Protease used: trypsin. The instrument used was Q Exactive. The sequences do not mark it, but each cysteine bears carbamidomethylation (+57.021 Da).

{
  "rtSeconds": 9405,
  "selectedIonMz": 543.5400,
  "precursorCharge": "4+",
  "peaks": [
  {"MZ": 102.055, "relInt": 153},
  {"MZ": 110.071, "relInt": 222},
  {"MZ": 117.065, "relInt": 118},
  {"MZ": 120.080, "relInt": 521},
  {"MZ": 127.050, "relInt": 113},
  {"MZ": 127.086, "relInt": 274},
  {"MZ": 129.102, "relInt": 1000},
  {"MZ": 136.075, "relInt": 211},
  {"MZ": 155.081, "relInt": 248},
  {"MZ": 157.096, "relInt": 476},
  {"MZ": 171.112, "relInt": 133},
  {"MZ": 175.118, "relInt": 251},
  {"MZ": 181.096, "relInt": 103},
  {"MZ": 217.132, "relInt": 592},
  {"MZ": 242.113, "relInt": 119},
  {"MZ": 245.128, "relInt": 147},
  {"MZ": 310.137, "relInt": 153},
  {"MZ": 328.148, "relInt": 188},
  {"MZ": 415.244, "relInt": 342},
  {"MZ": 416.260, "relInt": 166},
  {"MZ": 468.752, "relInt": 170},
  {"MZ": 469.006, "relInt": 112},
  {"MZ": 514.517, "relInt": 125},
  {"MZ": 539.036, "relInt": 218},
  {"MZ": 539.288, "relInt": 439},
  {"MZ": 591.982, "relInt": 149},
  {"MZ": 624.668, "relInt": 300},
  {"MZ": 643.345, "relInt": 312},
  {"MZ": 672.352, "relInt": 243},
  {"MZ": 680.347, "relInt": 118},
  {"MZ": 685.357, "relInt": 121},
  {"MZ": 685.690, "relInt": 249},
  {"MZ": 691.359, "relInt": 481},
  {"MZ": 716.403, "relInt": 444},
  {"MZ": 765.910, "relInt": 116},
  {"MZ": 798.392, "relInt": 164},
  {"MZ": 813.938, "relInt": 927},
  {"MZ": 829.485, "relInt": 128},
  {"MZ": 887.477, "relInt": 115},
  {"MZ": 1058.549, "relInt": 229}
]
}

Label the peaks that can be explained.
* 175.118 = y1
* 416.260 = y3
* 716.403 = y6
* 829.485 = y7
* 415.244 = y7^2
* 1058.549 = y9
* 813.938 = y14^2
* 887.477 = y15^2
* 591.982 = y15^3
* 643.345 = y17^3
* 672.352 = y18^3
* 691.359 = y19^3
* 157.096 = b2
* 129.102 = a2
* 539.036 = parent-H2O^4
* 539.288 = parent-NH3^4
* 127.086 = internal-GP-CO
* 155.081 = internal-GP
* 171.112 = internal-IG
* 217.132 = internal-PF-CO
* 242.113 = internal-SGP
* 245.128 = internal-PF
* 310.137 = internal-PTE-H2O
* 328.148 = internal-PTE
* 102.055 = imm E
* 120.080 = imm F

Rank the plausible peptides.
VGSGPFPTELKNDIGDKLQR
Conf.: secure, 99%
Also possible: none

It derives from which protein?
Adenylosuccinate synthetase (Bm1_50695, A8QE42), residues 282 to 301 (shared; other genes: 1).

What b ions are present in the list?
b2.

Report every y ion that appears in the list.
y1, y3, y6, y7, y9, y14, y15, y17, y18 and y19.